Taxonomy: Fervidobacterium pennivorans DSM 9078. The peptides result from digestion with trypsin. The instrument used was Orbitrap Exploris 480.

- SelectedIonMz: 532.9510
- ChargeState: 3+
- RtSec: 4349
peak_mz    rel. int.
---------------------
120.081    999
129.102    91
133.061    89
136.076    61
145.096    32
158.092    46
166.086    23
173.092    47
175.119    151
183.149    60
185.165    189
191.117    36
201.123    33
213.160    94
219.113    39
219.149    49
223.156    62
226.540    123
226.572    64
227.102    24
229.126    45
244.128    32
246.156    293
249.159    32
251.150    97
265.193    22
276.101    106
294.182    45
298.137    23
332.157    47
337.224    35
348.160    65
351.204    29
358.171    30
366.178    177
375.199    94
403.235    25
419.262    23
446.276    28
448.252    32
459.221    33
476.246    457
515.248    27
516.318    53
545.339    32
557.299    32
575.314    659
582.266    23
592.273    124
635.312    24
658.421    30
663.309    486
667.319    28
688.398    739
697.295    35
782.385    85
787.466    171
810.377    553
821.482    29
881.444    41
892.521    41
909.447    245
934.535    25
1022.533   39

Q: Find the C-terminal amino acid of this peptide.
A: The residue is arginine (R).

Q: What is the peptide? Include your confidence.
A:
1) HIDPEAFVIVTEAR (0.99)

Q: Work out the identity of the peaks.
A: 120.081 imm. F, 158.092 y1-NH3, 175.119 y1, 185.165 int VI-CO, 191.117 int AF-CO, 201.123 int VT, 213.160 int VI, 219.113 int AF, 223.156 a2, 227.102 int PE, 246.156 y2, 251.150 b2, 298.137 int PEA, 332.157 b6++, 358.171 y3-NH3, 366.178 b3, 375.199 y3, 459.221 y4-NH3, 476.246 y4, 557.299 y5-H2O, 575.314 y5, 592.273 b5, 635.312 a6, 663.309 b6, 688.398 y6, 782.385 a7, 787.466 y7, 810.377 b7, 909.447 b8, 934.535 y8, 1022.533 b9